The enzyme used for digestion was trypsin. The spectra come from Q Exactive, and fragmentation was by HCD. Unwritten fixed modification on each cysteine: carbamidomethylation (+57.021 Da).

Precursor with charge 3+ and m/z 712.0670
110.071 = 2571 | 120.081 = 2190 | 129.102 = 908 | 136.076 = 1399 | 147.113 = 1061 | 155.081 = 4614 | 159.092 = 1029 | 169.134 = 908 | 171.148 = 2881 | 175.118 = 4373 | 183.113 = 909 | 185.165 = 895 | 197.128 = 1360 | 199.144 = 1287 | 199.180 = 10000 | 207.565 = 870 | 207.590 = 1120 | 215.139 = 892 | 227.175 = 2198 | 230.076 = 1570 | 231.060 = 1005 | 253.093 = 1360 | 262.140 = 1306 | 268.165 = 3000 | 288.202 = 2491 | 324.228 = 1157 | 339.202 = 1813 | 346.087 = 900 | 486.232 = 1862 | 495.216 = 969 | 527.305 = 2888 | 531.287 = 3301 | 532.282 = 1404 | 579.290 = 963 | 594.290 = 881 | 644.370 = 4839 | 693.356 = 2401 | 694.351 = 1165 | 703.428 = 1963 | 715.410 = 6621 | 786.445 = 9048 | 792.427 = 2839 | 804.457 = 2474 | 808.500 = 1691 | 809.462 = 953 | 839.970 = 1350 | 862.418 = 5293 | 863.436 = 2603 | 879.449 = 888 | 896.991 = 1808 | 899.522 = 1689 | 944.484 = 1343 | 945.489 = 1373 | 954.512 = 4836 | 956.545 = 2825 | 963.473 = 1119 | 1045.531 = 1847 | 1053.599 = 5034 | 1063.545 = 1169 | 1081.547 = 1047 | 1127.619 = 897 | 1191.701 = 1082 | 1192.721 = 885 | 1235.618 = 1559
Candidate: LIDNASDTLILRPLISHDK
Estimated confidence: firm, 99%
PTMs: none
Molecular formula: C94H160N26O30
Monoisotopic mass: 2133.1794 Da
Share of listed intensity explained: 28%
Bonds covered: 10 of 18
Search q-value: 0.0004
Precursor neutral mass: 2133.179 Da
Order not shown by the fragments: S6-D7, T8-L9, I10-R12, P13-I15, S16-H17
Labelled peaks: 110.071 is imm. H; 129.102 is y1-H2O; 147.113 is y1; 199.180 is a2; 227.175 is b2; 262.140 is y2; 324.228 is internal PLI; 486.232 is y4; 703.428 is y12^2; 792.427 is y7-NH3; 804.457 is y14^2; 809.462 is y7; 839.970 is y15^2; 896.991 is y16^2; 945.489 is y17-H2O^2; 954.512 is y17^2; 1191.701 is y10